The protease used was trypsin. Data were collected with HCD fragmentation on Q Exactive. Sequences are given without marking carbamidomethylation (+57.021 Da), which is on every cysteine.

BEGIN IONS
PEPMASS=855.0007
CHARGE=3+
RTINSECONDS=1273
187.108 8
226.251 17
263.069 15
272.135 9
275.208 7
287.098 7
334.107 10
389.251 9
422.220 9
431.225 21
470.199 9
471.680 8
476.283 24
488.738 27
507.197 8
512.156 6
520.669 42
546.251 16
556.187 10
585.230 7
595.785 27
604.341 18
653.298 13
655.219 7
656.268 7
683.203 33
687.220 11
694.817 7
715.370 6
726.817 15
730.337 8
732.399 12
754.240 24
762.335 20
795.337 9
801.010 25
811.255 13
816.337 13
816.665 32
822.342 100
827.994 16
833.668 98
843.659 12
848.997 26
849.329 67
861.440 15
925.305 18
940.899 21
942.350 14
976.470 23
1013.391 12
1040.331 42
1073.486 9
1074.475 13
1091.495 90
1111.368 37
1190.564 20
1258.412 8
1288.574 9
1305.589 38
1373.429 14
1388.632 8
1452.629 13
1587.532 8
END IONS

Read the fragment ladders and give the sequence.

In neutral form, the 3+ precursor at m/z 855.0007 has a mass of 2561.980 Da.

Beginning at water plus a proton (19.018), read the y ions from the C-terminus:
y2 275.208: +256.190 = a mass that would fit K + K
y3 389.251: +114.043 = N
y4 476.283: +87.032 = S
y5 604.341: +128.058 = Q
y6 732.399: +128.058 = Q
y7 861.440: +129.041 = E
y8 976.470: +115.030 = D
y9 1091.495: +115.025 = D
y10 1190.564: +99.069 = V
y11 1305.589: +115.025 = D
y12 1452.629: +147.040 = M(+15.99)
Interval from the last y ion to the full peptide (MH+): 1110.36 = an open gap

b series from the N-terminal end, starting value H+ (1.007):
b2 272.135: +271.128 = tentatively D + R, order unknown
b(n) 683.203: +411.068 = an open gap
b(n) 754.240: +71.037 = A
b(n) 811.255: +57.015 = G
b(n) 925.305: +114.050 = N
b(n) 1040.331: +115.026 = D
b(n) 1111.368: +71.037 = A
b(n) 1258.412: +147.044 = M(+15.99)
b(n) 1373.429: +115.017 = D
b(n) 1587.532: +214.103 = tentatively D + V, order unknown

So far the sequence reads [271.128 Da][411.068 Da]AGNDAM[Oxidation]DVDDEQQSN[256.190 Da], with masses in place of the unread parts.

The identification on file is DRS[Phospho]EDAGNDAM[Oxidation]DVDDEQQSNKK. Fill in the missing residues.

271.128 = DR (calculated 271.128)
411.068 = S[Phospho]ED (calculated 411.068)
256.190 = KK (calculated 256.190)
Its calculated mass is 2561.981 Da, and the precursor gives 2561.980.

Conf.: 99%
Ion assignments: 263.069 internal-M[Oxidation]D; 272.135 b2; 275.208 y2; 287.098 internal-GND; 334.107 internal-DAM[Oxidation]; 389.251 y3; 422.220 y7-H2O++; 431.225 y7++; 470.199 b4-H3PO4; 471.680 b9-H3PO4++; 476.283 y4; 488.738 y8++; 507.197 b10-H3PO4++; 512.156 b9-NH3++; 520.669 b9++; 546.251 y9++; 556.187 b10++; 585.230 b5-H3PO4; 595.785 y10++; 604.341 y5; 653.298 y11++; 656.268 b6-H3PO4; 683.203 b5; 687.220 b12++; 694.817 y12-CH4SO++; 715.370 y6-NH3; 726.817 y12++; 730.337 y13-CH4SO++; 732.399 y6; 754.240 b6; 762.335 y13++; 811.255 b7; 822.342 prec-H3PO4+++; 833.668 prec-CH4SO+++; 848.997 prec-H2O+++; 849.329 prec-NH3+++; 861.440 y7; 925.305 b8; 940.899 y17++; 942.350 b9-H3PO4; 976.470 y8; 1013.391 b10-H3PO4; 1040.331 b9; 1073.486 y9-H2O; 1074.475 y9-NH3; 1091.495 y9; 1111.368 b10; 1190.564 y10; 1258.412 b11; 1288.574 y11-NH3; 1305.589 y11; 1373.429 b12; 1388.632 y12-CH4SO; 1452.629 y12; 1587.532 b14